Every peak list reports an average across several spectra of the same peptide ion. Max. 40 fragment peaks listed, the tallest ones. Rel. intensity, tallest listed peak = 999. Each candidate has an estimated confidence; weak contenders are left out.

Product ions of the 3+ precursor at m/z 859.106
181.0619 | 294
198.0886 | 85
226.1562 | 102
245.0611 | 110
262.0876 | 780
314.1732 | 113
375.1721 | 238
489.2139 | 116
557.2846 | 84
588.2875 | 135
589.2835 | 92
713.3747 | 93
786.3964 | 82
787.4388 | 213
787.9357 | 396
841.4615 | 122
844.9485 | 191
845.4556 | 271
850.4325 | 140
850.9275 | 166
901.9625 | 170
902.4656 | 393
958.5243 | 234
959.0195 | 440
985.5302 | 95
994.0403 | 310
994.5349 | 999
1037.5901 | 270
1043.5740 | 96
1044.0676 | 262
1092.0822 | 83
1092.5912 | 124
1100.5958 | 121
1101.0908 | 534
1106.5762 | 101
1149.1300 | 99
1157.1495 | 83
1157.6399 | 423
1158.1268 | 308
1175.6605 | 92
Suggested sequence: NM(ox)INVALN(deam)N(deam)GTLQHPVKGVHTGSR
Match confidence: 0.98
Runners-up: none found
Formula: C108H179N35O36S
Intensity explained: 77%
Bonds covered: 12 of 23
Taxon: Escherichia coli
Fragment assignments: 198.09: b2-64; 245.06: b2-17; 262.09: b2; 375.17: b3; 489.21: b4; 557.28: y5; 588.29: b5; 589.28: b5 iso1; 713.37: y7; 787.44: y15^2+; 787.94: y15^2+ iso1; 841.46: y8; 844.95: y16^2+; 845.46: y16^2+ iso1; 902.47: y17^2+; 959.02: y18^2+; 985.53: y19-18^2+; 994.53: y19^2+; 1037.59: y10; 1044.07: y20^2+; 1092.08: y21-18^2+; 1092.59: y21-17^2+; 1101.09: y21^2+; 1149.13: y22-17^2+; 1157.64: y22^2+; 1158.13: y22^2+ iso1

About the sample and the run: Taxon: Escherichia coli. The technique used to fragment the peptides was HCD.